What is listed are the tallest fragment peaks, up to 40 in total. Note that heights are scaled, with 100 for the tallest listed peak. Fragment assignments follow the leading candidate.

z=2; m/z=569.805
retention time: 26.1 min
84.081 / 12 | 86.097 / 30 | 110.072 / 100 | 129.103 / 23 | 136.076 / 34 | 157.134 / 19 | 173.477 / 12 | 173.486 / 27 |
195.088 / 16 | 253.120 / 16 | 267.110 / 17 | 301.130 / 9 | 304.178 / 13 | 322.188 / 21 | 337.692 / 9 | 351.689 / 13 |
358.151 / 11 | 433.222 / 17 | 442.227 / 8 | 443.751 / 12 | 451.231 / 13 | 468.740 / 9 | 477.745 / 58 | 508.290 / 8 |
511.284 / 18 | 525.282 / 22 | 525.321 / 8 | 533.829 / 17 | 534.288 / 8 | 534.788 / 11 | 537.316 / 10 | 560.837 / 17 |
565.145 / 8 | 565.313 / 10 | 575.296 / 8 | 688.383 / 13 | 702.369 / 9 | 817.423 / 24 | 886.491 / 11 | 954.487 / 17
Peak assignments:
- 84.081: immonium K-NH3
- 86.097: immonium L/I
- 110.072: immonium H
- 136.076: immonium Y
- 157.134: a2
- 195.088: internal GH
- 253.120: y2
- 267.110: internal HE
- 301.130: internal HY
- 304.178: b3-H2O
- 322.188: b3
- 358.151: internal GHY
- 433.222: b4-H2O
- 443.751: b8 2+
- 451.231: b4
- 468.740: y8-H2O 2+
- 477.745: y8 2+
- 508.290: internal HELK
- 525.282: b9 2+
- 534.288: y9 2+
- 575.296: y5
- 688.383: y6
- 817.423: y7
- 886.491: b8
- 954.487: y8
ID: ALHELKGHYA - almost certain, 99%
Modifications: none
Calculated monoisotopic mass: 1137.5931 Da
From protein: E3 ubiquitin-protein ligase RNF216 (RNF216, Q9NWF9)
Protein positions: 393-402
Species: Homo sapiens
Residues the ladder does not order: K6-H8

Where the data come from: Source species: Homo sapiens. The sample: run type: fraction series; strain: SK-N-MC expressing HLA-A*02:01; material: cells; health: Ewing sarcoma; treatment: interferon gamma; dose: 100 IU/mL; time: 24 h; extract: HLA class I peptides (bb7.2 immunoprecipitation); fraction: 2. These are peptides measured without any protease digest. The mass spectrometer used was Orbitrap Fusion, with HCD as the fragmentation method.